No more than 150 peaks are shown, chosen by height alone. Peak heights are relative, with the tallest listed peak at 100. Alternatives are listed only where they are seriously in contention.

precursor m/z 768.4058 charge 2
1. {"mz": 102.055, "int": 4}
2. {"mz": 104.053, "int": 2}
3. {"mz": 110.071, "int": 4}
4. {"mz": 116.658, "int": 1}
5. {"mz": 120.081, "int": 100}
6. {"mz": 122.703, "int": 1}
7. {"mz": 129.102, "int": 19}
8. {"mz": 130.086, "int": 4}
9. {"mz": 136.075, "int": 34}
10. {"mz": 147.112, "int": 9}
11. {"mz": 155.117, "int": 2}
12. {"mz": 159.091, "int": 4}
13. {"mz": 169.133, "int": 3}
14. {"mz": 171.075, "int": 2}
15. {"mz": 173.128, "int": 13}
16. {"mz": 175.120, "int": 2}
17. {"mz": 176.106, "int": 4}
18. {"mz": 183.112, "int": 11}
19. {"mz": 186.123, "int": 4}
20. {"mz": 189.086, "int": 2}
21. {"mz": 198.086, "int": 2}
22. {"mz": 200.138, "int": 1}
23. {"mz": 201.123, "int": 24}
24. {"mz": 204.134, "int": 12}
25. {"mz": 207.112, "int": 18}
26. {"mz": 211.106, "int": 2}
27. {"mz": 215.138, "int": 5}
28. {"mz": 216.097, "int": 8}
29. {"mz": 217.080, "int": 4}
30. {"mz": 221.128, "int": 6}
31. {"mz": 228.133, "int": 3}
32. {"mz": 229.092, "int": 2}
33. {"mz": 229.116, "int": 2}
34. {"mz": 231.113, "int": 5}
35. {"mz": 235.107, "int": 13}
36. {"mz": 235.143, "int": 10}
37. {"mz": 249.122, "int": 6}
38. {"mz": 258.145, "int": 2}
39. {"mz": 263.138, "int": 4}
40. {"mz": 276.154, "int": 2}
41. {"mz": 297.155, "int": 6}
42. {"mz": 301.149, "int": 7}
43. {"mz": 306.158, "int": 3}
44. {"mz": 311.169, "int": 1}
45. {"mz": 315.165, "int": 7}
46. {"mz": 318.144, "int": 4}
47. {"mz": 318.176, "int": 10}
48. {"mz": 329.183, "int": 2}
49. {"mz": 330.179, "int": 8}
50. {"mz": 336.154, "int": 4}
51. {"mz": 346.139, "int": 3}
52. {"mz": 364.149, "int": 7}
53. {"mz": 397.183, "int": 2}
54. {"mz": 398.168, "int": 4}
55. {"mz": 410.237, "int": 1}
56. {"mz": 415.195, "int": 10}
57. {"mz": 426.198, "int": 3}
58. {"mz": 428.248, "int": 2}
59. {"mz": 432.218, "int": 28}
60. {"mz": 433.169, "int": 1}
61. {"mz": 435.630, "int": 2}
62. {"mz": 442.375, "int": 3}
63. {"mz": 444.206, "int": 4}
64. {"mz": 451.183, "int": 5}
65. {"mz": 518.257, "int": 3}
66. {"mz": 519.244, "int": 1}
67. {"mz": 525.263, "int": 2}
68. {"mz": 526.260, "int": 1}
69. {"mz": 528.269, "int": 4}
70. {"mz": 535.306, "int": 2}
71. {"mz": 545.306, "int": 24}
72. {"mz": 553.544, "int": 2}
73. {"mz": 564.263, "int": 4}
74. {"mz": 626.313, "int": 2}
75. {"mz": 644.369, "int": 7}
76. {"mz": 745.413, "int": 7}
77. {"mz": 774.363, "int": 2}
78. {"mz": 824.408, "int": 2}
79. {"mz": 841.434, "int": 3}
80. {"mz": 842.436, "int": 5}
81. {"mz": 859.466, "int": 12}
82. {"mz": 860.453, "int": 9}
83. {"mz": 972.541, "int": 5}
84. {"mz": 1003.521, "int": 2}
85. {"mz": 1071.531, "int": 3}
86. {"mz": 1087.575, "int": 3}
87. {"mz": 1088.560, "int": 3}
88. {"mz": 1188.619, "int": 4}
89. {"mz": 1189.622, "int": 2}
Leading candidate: ISFTDINTVINNGK
Probability: 99%
Modifications: none
Elemental formula: C67H110N18O23
Monoisotopic mass: 1534.7991 Da
Precursor error: -1.4 ppm
Explained intensity: 76%
Bond coverage: 12 of 13
Residues whose order the peaks leave open: I1-S2
Annotated peaks:
120.081	imm(F)
129.102	y1-H2O
130.086	y1-NH3
147.112	y1
173.128	a2
183.112	b2-H2O
186.123	y2-H2O
189.086	internal-TD-CO
198.086	internal-NT-H2O
200.138	internal-IN-CO
201.123	b2
204.134	y2
207.112	internal-SF-CO
216.097	internal-NT
217.080	internal-TD
221.128	internal-FT-CO
228.133	internal-IN
229.092	internal-NN
229.116	internal-DI
231.113	internal-FT-H2O
235.107	internal-SF
249.122	internal-FT
297.155	internal-NTV-H2O
301.149	y3-NH3
311.169	internal-INT-H2O
315.165	internal-NTV
318.144	internal-SFT-H2O
318.176	y3
329.183	internal-INT
330.179	b3-H2O
336.154	internal-SFT
346.139	internal-FTD-H2O
364.149	internal-FTD
415.195	y4-NH3
428.248	internal-INTV
432.218	y4
444.206	internal-TDIN
451.183	internal-SFTD
528.269	y5-NH3
545.306	y5
564.263	b5
644.369	y6
745.413	y7
774.363	b7-NH3
842.436	y8-NH3
859.466	y8
972.541	y9
1087.575	y10
1188.619	y11
1189.622	y11 isotope

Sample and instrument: Recorded for this sample: material: cell pellet. Digest: trypsin. The instrument in this experiment was Q Exactive.